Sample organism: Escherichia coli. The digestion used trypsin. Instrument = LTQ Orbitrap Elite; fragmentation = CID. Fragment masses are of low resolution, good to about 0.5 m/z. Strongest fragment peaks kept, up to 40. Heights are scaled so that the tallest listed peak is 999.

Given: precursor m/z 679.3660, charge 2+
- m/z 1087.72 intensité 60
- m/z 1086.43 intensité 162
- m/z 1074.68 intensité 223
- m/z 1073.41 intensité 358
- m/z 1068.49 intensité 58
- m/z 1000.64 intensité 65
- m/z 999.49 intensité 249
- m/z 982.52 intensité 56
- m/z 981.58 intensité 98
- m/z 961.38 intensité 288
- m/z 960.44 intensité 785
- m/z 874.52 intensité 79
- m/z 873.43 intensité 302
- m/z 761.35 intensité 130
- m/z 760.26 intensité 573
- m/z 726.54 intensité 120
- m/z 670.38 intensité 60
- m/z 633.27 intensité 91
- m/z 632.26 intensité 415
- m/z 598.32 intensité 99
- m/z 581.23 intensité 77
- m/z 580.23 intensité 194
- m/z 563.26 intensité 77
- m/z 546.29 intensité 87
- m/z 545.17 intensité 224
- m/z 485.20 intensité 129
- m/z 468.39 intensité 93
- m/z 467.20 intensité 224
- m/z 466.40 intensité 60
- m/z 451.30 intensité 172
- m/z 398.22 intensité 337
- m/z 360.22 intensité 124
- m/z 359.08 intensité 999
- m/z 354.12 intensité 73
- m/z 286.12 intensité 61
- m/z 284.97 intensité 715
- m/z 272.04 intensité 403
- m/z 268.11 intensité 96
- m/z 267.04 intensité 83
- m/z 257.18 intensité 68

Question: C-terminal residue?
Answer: Arginine [R].

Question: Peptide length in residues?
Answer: Residues: 12.

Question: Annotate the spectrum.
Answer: y2 +PR 272.04, y3 +S 359.08, y4 +W 545.17, y5 +S 632.26, y6 +Q 760.26, y7 +I 873.43, y8 +S 960.44, y9 +L 1073.41, b3 +NGL 284.97, b4 +L 398.22, b5 +S 485.20, b6 +I 598.32, b9 +QSW 999.49, b10 +S 1086.43, b3-18 267.04, b3-17 268.11, b5-18 467.20, b6-18 580.23, b10-18 1068.49, a3 257.18, precursor-18^2+ 670.38, y3 iso1 360.22, b5-18 iso1 468.39, y4 iso1 546.29, y5 iso1 633.27, y6 iso1 761.35, y7 iso1 874.52, y8 iso1 961.38, b9 iso1 1000.64

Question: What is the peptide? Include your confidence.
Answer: NGLLSIQSWSPR
Match probability: 99%
Also possible: none found